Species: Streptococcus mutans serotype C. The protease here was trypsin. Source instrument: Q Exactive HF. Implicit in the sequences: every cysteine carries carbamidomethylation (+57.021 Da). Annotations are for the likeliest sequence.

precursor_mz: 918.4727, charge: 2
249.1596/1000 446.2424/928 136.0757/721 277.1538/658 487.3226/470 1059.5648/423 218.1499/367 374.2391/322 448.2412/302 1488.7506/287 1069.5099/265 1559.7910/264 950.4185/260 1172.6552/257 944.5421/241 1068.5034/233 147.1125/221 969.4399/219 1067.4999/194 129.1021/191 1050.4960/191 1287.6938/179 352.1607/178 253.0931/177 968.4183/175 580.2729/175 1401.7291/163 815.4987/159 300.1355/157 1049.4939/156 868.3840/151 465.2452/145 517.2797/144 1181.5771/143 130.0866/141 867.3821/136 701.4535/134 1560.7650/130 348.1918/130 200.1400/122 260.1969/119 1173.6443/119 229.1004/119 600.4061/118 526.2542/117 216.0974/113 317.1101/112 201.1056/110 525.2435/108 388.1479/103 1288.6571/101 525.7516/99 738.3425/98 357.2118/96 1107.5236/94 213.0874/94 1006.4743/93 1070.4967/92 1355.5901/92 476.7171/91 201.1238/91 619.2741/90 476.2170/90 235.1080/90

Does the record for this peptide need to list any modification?
No modifications to list.

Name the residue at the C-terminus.
K, that is, lysine.

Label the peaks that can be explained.
ion	m/z
y1	147.1125
y2	260.1969
y3	374.2391
y4	487.3226
y5	600.4061
y6	701.4535
y7	815.4987
y8	944.5421
y9	1059.5648
y10	1172.6552
y12	1401.7291
y13	1488.7506
y14	1559.7910
b2	277.1538
b3	348.1918
y1-H2O	129.1021
y1-NH3	130.0866
y3-NH3	357.2118
a2	249.1596
internal NT	216.0974
internal YA	235.1080
internal SND	317.1101
internal ASND	388.1479
imm(Y)	136.0757

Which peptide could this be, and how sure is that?
IYASNDLDENTILNLK (99%)

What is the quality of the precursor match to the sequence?
Theory gives m/z 918.4729; the error is then -0.2 ppm.